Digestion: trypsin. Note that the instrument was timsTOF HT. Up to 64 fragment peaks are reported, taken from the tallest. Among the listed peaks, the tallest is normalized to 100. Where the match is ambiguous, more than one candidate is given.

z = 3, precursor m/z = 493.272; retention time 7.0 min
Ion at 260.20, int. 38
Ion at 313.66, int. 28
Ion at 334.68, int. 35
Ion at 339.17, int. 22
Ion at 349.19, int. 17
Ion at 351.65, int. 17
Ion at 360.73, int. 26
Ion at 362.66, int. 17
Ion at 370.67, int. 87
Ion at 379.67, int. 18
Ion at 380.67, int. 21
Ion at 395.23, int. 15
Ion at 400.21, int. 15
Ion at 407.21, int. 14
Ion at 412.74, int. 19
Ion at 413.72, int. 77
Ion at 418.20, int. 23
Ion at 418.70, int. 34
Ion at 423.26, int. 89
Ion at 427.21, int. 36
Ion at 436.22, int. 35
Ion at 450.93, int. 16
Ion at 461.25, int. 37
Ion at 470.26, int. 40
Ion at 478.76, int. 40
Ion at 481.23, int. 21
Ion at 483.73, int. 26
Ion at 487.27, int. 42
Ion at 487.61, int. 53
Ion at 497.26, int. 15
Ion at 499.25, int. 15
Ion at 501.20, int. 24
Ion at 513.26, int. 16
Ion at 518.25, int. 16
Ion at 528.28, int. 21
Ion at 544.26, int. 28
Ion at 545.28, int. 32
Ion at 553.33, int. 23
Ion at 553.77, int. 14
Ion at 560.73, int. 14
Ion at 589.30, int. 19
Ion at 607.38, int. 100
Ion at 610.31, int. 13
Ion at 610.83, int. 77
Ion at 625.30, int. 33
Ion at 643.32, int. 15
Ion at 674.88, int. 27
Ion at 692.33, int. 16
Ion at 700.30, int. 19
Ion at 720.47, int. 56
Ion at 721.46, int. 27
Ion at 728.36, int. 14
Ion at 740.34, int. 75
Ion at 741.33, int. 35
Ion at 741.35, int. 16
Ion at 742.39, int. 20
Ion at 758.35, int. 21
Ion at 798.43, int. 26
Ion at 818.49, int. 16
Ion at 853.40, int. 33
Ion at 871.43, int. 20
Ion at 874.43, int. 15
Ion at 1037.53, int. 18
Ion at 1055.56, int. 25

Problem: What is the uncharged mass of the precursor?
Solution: 1476.794 Da, which is the difference m/z − 1.00728 multiplied by 3.

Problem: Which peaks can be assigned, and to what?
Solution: 260.20 y_2; 423.26 y_3; 607.38 y_5; 720.47 y_6; 360.73 y_6(2+); 553.33 y_9(2+); 610.83 y_10(2+); 674.88 y_11(2+); 643.32 b_5; 758.35 b_6; 379.67 b_6(2+); 871.43 b_7; 436.22 b_7(2+); 1055.56 b_9; 528.28 b_9(2+); 625.30 b_5-H2O; 740.34 b_6-H2O; 741.33 b_6-NH3; 370.67 b_6-H2O(2+); 853.40 b_7-H2O; 427.21 b_7-H2O(2+); 1037.53 b_9-H2O; 487.27 prec-H2O(3+); 487.61 prec-NH3(3+); 501.20 internal DRND

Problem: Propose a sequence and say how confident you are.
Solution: EKDRNDLIAYLK
Estimated confidence: confident, 99%

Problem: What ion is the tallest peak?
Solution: The annotation at m/z 607.38 is y_5, which stands for the last 5 residues (IAYLK), charge 1+.